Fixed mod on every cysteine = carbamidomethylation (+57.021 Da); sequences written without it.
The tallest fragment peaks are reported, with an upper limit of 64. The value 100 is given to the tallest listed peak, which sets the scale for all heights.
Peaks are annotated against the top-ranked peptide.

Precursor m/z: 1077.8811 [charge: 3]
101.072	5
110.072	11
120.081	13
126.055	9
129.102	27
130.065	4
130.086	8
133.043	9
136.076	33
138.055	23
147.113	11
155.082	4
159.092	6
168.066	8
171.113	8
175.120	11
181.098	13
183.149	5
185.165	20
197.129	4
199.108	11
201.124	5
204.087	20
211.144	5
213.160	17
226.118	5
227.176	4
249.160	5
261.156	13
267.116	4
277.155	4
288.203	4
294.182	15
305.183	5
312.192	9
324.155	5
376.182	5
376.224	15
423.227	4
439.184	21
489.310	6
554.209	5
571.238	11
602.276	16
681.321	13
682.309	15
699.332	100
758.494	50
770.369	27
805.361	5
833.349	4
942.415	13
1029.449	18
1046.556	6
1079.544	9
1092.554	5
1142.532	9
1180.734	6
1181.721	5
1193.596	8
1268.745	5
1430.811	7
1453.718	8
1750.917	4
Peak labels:
* 129.10 = y1-H2O
* 130.09 = y1-NH3
* 133.04 = Imm-C(cam)
* 136.08 = Imm-Y
* 147.11 = y1
* 171.11 = internal TP-CO
* 181.10 = internal TP-H2O
* 185.17 = a2
* 197.13 = internal PV
* 199.11 = internal TP
* 201.12 = internal LS
* 213.16 = b2
* 227.18 = internal LL
* 249.16 = internal YL-CO
* 261.16 = y2
* 277.16 = internal YL
* 294.18 = internal PPV
* 312.19 = internal PTL
* 324.16 = internal PPE
* 376.18 = y3
* 376.22 = b3
* 423.23 = internal PPVE
* 439.18 = internal PPED
* 489.31 = b4
* 602.28 = y5
* 681.32 = y6-H2O
* 682.31 = y6-NH3
* 699.33 = y6
* 758.49 = b6
* 770.37 = y7
* 942.42 = y9
* 1029.45 = y10
* 1142.53 = y11
* 1430.81 = b12
* 1453.72 = y14
Rank 1: LVYLLRPPVESYCSTPTLLSGDAPPEDNK (almost certain, 99%)
Calculated monoisotopic mass: 3230.6169 Da
Share of listed intensity explained: 72%
Bonds covered: 15 of 28
Measured neutral mass: 3230.621 Da
Residues whose order the peaks leave open: L1-V2, L5-R6, P7-Y12, C13-T15, P16-L18, G21-D22, P25-E26

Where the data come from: Sampled organism(s): Homo sapiens. Sample conditions: material: ejaculated spermatozoa. Enzymatic digestion was performed using trypsin. Peptides were fragmented with HCD.